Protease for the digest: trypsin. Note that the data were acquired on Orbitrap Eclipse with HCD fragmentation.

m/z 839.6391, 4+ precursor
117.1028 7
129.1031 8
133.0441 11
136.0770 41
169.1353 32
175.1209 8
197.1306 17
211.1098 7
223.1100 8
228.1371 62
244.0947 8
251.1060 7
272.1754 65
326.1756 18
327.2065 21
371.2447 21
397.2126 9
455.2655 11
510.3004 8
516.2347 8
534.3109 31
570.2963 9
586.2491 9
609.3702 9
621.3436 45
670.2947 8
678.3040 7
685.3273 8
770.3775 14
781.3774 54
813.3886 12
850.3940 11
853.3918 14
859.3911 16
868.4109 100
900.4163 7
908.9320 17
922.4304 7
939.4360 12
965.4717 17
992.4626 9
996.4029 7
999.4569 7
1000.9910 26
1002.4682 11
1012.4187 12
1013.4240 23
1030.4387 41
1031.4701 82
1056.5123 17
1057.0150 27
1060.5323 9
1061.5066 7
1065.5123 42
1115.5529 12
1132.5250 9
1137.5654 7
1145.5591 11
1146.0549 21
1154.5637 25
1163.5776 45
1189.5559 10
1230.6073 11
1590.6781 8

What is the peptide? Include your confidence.
* VQVQDNEGC(cam)PVEALVKDNGNGTYSC(cam)SYVPR 99%

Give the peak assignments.
133.0441 = immonium C(cam), 136.0770 = immonium Y, 169.1353 = int PV-28, 175.1209 = y_1, 197.1306 = int PV, 211.1098 = b_2-17, 223.1100 = int YS-28, 228.1371 = b_2, 244.0947 = int QD, 251.1060 = int YS, 272.1754 = y_2, 326.1756 = int PVE, 327.2065 = b_3, 371.2447 = y_3, 397.2126 = int PVEA, 455.2655 = b_4, 510.3004 = int PVEAL, 534.3109 = y_4, 570.2963 = b_5, 609.3702 = int PVEALV, 621.3436 = y_5, 781.3774 = y_6, 813.3886 = b_7, 850.3940 = y_7-18, 859.3911 = y_15(2+), 868.4109 = y_7, 900.4163 = y_16-17(2+), 908.9320 = y_16(2+), 965.4717 = y_17(2+), 1000.9910 = y_18(2+), 1012.4187 = b_9-18, 1030.4387 = b_9, 1031.4701 = y_8, 1056.5123 = y_19-18(2+), 1057.0150 = y_19-18(2+) isotope, 1065.5123 = y_19(2+), 1132.5250 = y_9, 1154.5637 = y_21-18(2+), 1163.5776 = y_21(2+), 1189.5559 = y_10